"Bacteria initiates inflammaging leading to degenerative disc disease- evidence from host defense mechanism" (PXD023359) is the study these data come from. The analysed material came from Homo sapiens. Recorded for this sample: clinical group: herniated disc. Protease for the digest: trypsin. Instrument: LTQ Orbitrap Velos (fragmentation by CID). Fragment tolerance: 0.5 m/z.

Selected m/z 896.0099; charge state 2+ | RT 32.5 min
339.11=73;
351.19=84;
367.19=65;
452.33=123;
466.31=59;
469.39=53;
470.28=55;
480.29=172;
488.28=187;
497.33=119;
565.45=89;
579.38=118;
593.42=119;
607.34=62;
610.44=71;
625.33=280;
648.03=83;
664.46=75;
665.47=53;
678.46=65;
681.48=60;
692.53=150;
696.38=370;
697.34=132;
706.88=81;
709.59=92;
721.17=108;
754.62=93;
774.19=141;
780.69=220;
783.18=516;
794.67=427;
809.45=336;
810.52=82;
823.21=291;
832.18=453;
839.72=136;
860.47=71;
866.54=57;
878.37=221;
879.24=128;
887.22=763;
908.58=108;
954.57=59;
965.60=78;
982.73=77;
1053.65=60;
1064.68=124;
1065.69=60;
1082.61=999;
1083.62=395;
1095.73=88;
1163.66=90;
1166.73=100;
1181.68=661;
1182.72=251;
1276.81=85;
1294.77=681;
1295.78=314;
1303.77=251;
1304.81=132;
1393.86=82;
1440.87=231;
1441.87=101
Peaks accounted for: 351.19 y3 +FGK, 488.28 y4 +H, 625.33 y5 +H, 696.38 y6 +A, 809.45 y7 +L, 908.58 y8 +V, 1082.61 y9 +C(+71.04), 1181.68 y10 +V, 1294.77 y11 +L, 648.03 y11(2+), 1393.86 y12 +V, 754.62 y13(2+) +N, 783.18 y14(2+) +G, 839.72 y15(2+) +L, 497.33 b5, 610.44 b6 +L, 709.59 b7 +V, 982.73 b9 +C(+71.04)V, 1095.73 b10 +L, 1166.73 b11 +A, 1303.77 b12 +H, 1440.87 b13 +H, 721.17 b13(2+), 794.67 b14(2+) +F, 823.21 b15(2+) +G, 470.28 y4-18, 607.34 y5-18, 678.46 y6-18, 1163.66 y10-18, 480.29 b5-17, 593.42 b6-17, 692.53 b7-17, 866.54 b8-17, 965.60 b9-17, 469.39 a5, 681.48 a7, 954.57 a9, 887.22 prec-18(2+), 697.34 y6 iso1, 810.52 y7 iso1, 1083.62 y9 iso1, 1182.72 y10 iso1, 1295.78 y11 iso1, 1304.81 b12 iso1, 1441.87 b13 iso1
Peptide: LLGNVLVC(+71.04)VLAHHFGK (very likely, 90%)
Monoisotopic mass: 1790.0025 Da | Explained intensity: 81% | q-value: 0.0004 | Protein match: Hemoglobin subunit beta (HBB, P68871)